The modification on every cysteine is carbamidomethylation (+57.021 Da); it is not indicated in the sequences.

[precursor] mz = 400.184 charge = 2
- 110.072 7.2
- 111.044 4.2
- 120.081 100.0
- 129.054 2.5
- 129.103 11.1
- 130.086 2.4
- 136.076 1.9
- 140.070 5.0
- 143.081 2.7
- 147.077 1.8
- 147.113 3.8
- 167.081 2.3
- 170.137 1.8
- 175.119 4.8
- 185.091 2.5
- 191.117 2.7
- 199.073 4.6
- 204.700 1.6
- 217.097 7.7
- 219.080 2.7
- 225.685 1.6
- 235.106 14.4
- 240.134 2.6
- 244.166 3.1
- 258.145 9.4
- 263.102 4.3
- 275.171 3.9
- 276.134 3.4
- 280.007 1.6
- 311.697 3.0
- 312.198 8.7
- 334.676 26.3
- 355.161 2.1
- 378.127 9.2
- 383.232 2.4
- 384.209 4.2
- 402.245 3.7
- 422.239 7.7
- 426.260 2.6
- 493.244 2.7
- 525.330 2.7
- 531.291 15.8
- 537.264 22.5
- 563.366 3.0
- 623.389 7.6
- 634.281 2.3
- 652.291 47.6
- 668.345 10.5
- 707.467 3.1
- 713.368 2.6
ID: FDDFQK
Confidence in the match: confident
Modifications: none
Chemical formula: C37H50N8O12
Bonds covered: 5 of 5
Neutral mass: 798.353 Da
Order not shown by the fragments: none
Ion assignments: {"120.081": "immonium F", "129.103": "y1-H2O", "130.086": "y1-NH3", "147.113": "y1", "235.106": "a2", "258.145": "y2-NH3", "263.102": "b2", "275.171": "y2", "276.134": "int. FQ", "378.127": "b3", "422.239": "y3", "537.264": "y4", "634.281": "y5-H2O", "652.291": "y5"}

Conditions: Taxonomy: Homo sapiens. Proteolysis: trypsin. Fragmentation mode: HCD.